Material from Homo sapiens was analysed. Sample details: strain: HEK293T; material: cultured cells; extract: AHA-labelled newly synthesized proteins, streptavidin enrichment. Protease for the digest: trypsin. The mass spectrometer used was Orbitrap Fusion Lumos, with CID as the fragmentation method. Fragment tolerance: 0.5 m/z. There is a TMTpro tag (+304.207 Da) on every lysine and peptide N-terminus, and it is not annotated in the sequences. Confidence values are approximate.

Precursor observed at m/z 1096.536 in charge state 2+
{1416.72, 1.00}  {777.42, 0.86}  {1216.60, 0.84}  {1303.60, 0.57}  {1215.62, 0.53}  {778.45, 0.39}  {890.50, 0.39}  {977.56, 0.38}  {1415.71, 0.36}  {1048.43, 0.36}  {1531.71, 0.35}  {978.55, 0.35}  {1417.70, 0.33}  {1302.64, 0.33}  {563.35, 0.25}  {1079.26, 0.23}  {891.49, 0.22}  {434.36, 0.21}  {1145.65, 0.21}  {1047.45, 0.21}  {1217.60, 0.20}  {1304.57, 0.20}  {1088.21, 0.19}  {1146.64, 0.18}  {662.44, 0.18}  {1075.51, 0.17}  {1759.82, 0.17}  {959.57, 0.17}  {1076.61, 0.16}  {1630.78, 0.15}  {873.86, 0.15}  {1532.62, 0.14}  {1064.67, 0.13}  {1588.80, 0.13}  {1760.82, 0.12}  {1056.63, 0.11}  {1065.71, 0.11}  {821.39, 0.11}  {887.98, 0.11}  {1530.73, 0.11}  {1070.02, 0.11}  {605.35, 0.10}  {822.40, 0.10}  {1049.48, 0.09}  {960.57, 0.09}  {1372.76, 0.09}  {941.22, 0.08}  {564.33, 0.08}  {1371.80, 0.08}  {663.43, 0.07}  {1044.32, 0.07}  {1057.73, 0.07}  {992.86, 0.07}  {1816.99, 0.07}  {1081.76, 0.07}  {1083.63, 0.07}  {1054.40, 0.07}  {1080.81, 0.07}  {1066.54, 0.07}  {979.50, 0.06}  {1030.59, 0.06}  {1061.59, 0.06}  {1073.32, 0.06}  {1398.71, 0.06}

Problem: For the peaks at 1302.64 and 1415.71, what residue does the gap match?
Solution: Difference 113.07, in line with leucine or isoleucine (L/I) (residue mass 113.08).

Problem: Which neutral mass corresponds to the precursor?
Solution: From (m/z − 1.00728) × 2 we get 2191.057 Da.

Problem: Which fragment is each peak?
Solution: y5+ at 605.35; y7+ +SE at 821.39; y9+ +PE at 1047.45; y11+ +PA at 1215.62; y12+ +S at 1302.64; y13+ +L at 1415.71; y14+ +D at 1530.73; b1+ +E at 434.36; b2+ +E at 563.35; b3+ +V at 662.44; b4+ +D at 777.42; b5+ +L at 890.50; b6+ +S at 977.56; b8+ +PA at 1145.65; b10+ +PE at 1371.80; y9-NH3+ at 1030.59; y13-NH3+ at 1398.71; b6-H2O+ at 959.57; b7-H2O+ at 1056.63; b2+ isotope at 564.33; b3+ isotope at 663.43; b4+ isotope at 778.45; b5+ isotope at 891.49; b6-H2O+ isotope at 960.57; b7-H2O+ isotope at 1057.73; b8+ isotope at 1146.64

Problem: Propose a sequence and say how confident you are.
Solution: EEVDLSPAPESEVEAMR [0.99]

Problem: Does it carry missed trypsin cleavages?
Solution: Missed cleavages: none.

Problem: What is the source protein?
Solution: Protein AAR2 homolog (AAR2, Q9Y312), residues 96 to 112.